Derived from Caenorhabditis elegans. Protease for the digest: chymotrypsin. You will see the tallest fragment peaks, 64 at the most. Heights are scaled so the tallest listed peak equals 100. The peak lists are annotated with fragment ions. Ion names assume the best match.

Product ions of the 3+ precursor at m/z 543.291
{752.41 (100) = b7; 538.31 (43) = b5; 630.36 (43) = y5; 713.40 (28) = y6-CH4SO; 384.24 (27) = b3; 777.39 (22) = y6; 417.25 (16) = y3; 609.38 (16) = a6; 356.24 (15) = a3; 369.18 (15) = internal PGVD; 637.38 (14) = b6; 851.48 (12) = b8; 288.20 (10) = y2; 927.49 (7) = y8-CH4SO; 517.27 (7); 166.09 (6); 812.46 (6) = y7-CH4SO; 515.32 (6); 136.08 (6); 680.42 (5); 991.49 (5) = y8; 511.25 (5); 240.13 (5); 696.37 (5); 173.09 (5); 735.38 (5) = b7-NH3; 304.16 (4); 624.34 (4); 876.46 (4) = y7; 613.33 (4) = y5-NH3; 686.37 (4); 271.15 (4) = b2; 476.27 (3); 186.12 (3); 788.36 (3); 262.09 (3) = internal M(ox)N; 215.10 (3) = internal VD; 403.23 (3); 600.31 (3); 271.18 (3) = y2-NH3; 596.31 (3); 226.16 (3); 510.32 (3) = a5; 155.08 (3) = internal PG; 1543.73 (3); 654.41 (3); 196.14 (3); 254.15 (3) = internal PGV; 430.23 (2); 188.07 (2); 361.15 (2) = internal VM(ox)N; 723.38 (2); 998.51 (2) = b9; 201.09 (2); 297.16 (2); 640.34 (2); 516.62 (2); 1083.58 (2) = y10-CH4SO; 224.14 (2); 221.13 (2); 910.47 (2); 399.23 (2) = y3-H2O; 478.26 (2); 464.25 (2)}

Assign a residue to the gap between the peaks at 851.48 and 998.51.
The gap equals 147.03 and corresponds to methionine (M) with oxidation, which has a residue mass of 147.04.

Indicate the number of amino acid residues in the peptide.
Peptide length = 14 residues.

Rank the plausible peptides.
RNIPGVDVM(ox)NVERL (0.99)

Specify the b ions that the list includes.
b2, b3, b5, b6, b7, b8 and b9.